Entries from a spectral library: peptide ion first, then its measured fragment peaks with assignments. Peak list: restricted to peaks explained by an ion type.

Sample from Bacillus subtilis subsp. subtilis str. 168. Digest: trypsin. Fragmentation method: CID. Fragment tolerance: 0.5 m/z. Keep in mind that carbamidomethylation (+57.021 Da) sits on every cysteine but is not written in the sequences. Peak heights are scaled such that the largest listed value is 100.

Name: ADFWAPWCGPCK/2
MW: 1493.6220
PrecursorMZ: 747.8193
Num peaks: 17
334.23 5 b3
461.19 6 y4
492.24 6 a4
520.23 10 b4
563.19 9 a5
573.26 3 b5-H2O
581.27 5 y9++
591.20 40 b5
592.16 3 b5 isotope
621.29 4 y5
654.72 8 y10++
712.33 13 y11++
904.42 100 y7
905.41 4 y7 isotope
975.44 35 y8
1034.39 4 b8
1161.56 4 y9
Confidence in the match: 0.99

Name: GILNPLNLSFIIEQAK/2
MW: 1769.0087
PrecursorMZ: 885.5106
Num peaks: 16
475.34 13 y4
588.44 25 y5
687.03 37 y12++
701.50 17 y6
705.49 9 b7-NH3
744.02 26 y13++
800.64 8 y14++
818.60 20 b8-NH3
835.54 14 b8
848.64 24 y7
935.61 56 y8
1048.76 33 y9
1162.82 24 y10
1295.92 14 b12
1372.94 100 y12
1486.91 11 y13
Confidence in the match: 0.99

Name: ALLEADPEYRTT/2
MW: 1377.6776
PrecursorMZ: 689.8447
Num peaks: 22
377.27 15 y3
427.26 9 b4
498.38 14 b5
540.32 11 y4
579.94 11 b10++
597.89 45 y10++
613.30 52 b6
614.33 7 b6 isotope
630.28 22 b11++
654.21 6 y11++
680.81 10 prec-H2O++
766.39 100 y6
767.40 25 y6 isotope
839.46 8 b8
881.40 51 y7
882.41 16 y7 isotope
952.49 39 y8
953.47 10 y8 isotope
1002.50 18 b9
1081.52 31 y9
1082.47 8 y9 isotope
1158.59 9 b10
Confidence in the match: 0.99

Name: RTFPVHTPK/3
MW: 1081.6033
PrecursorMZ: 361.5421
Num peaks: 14
110.13 15 H immonium
147.06 16 y1
241.68 34 y4++
244.17 12 y2
345.28 31 y3
355.51 100 prec-H2O+++
405.25 85 b3
406.31 21 b3 isotope
420.40 16 b7++
468.95 40 b8++
482.32 41 y4
583.41 14 b5-H2O
601.39 37 b5
602.47 12 b5 isotope
Confidence in the match: 0.99